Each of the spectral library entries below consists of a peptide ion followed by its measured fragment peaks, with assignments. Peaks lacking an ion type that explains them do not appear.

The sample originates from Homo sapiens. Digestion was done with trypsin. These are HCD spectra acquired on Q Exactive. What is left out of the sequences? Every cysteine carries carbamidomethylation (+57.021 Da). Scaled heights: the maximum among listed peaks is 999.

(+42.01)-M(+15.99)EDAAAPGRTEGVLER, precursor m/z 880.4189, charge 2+
102.06 | 12 "Imm-E"; 112.09 | 11 "Imm-R-NH3"; 175.12 | 148 "y1"; 190.05 | 36 "b1"
304.16 | 11 "y2"; 370.12 | 32 "b3-CH4SO"; 400.22 | 11 "y3-NH3"; 434.12 | 16 "b3"
441.16 | 38 "b4-CH4SO"; 505.16 | 35 "b4"; 512.20 | 24 "b5-CH4SO"; 548.79 | 19 "y10-NH3++"
557.30 | 33 "y10++"; 573.34 | 45 "y5"; 576.20 | 15 "b5"; 592.83 | 13 "y11++"
628.34 | 13 "y12++"; 663.86 | 206 "y13++"; 721.37 | 31 "y14++"; 785.89 | 11 "y15++"
786.40 | 13 "y7-NH3"; 803.43 | 16 "y7"; 848.42 | 999 "precursor-CH4SO++"; 871.41 | 28 "precursor-H2O++"
1096.57 | 86 "y10-NH3"; 1123.50 | 16 "b11-CH4SO"; 1167.60 | 24 "y11-NH3"; 1238.65 | 18 "y12-NH3"
1521.72 | 21 "b15-CH4SO"; 1585.73 | 11 "b15"
Probability correct: 99%